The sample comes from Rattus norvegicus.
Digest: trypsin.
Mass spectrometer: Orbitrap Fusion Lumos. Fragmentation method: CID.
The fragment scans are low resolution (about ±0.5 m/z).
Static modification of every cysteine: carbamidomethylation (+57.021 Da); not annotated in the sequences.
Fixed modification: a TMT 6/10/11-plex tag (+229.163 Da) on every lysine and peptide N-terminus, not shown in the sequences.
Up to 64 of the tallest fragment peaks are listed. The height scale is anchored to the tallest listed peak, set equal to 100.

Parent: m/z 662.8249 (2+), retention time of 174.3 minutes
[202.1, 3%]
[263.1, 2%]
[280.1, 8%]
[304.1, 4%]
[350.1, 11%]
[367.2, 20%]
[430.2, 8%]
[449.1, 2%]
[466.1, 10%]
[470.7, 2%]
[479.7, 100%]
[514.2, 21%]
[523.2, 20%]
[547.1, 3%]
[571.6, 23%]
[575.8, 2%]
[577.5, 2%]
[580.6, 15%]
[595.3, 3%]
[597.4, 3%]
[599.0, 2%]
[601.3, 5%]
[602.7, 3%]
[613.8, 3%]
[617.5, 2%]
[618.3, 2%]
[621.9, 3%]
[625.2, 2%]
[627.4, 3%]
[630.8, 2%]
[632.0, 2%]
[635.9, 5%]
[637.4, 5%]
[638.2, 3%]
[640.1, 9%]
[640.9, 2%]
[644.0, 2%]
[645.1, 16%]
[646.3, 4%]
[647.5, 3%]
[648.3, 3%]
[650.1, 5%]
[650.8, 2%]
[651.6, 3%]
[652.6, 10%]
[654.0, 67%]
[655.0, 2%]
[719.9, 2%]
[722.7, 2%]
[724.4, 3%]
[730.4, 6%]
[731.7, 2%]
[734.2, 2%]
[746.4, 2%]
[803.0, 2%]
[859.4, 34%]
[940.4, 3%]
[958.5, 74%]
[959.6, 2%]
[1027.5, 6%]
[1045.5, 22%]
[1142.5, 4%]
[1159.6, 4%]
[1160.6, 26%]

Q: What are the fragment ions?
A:
280.1 y2
367.2 y3
466.1 y4
595.3 y5
724.4 y6
601.3 b3
730.4 b4
859.4 b5
958.5 b6
1045.5 b7
1159.6 b8
263.1 y2-NH3
350.1 y3-NH3
449.1 y4-NH3
940.4 b6-H2O
1027.5 b7-H2O
1142.5 b8-NH3
654.0 p-H2O^2
959.6 b6 13C

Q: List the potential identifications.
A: {"ELEEEVSNF": "99%"}

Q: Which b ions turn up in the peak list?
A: b3, b4, b5, b6, b7 and b8.